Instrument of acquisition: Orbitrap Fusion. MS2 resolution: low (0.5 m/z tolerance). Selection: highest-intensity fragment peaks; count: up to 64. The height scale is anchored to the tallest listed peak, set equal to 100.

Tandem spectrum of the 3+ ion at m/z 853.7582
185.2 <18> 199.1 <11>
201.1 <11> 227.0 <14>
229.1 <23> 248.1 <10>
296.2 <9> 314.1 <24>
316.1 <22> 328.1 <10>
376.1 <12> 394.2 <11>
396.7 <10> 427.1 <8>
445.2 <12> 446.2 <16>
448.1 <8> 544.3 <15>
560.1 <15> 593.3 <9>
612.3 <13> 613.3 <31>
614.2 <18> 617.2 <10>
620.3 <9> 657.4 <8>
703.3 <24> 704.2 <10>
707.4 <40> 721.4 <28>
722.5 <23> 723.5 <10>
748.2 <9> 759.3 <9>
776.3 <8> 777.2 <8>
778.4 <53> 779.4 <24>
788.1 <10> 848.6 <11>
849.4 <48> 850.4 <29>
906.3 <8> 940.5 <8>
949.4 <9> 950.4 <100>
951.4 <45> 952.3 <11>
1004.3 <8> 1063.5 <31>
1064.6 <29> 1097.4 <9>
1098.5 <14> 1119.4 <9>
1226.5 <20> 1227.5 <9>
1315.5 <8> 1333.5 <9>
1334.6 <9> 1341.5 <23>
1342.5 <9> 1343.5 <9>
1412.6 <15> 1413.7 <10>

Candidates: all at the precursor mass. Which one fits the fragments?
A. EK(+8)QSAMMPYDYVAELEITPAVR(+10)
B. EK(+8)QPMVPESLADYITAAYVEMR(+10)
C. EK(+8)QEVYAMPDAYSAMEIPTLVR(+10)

B - EK(+8)QPMVPESLADYITAAYVEMR(+10). Matches (b and y ions) = 4 for A, 16 for B and 3 for C.

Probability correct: 99%
Peak identities:
y1	185.2
b2-H2O	248.1
y2	316.1
b3	394.2
y3-H2O	427.1
y3	445.2
y4	544.3
b6-H2O	703.3
b6-H2O M+1	704.2
y5	707.4
b6	721.4
y6	778.4
y6 M+1	779.4
y7	849.4
y7 M+1	850.4
y8	950.4
y8 M+1	951.4
y9	1063.5
y10	1226.5
y10 M+1	1227.5
b12	1333.5
y11	1341.5
y11 M+1	1342.5
y12	1412.6
y12 M+1	1413.7